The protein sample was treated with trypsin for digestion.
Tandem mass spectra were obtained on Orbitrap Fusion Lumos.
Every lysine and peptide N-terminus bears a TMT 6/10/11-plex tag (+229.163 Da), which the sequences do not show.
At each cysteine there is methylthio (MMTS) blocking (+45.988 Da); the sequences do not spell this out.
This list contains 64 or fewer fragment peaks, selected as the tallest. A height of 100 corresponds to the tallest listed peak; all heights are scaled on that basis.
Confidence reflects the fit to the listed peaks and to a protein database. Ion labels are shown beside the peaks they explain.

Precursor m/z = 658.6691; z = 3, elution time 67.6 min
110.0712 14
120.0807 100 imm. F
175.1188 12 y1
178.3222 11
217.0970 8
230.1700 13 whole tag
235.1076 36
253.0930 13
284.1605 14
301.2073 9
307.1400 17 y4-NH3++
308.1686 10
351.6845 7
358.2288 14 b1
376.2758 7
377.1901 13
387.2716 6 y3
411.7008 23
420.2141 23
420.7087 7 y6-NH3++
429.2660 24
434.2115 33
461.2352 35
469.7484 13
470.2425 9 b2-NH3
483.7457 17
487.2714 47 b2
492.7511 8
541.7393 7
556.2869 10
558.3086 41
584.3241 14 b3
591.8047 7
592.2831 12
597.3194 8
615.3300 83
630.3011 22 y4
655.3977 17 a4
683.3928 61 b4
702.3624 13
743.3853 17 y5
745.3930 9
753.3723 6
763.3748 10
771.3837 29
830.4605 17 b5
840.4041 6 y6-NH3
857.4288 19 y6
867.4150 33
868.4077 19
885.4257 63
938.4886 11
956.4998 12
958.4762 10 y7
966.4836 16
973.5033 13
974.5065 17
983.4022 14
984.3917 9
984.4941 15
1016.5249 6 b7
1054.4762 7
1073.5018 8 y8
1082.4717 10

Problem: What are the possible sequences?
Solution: QEPVFADTNLY[+79.9663]VLR, 99%

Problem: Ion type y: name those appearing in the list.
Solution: y1, y3, y4, y5, y6, y7 and y8.

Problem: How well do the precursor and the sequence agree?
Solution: With a calculated m/z of 658.6694, the error comes to -0.4 ppm.

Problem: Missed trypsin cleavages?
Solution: No missed cleavages.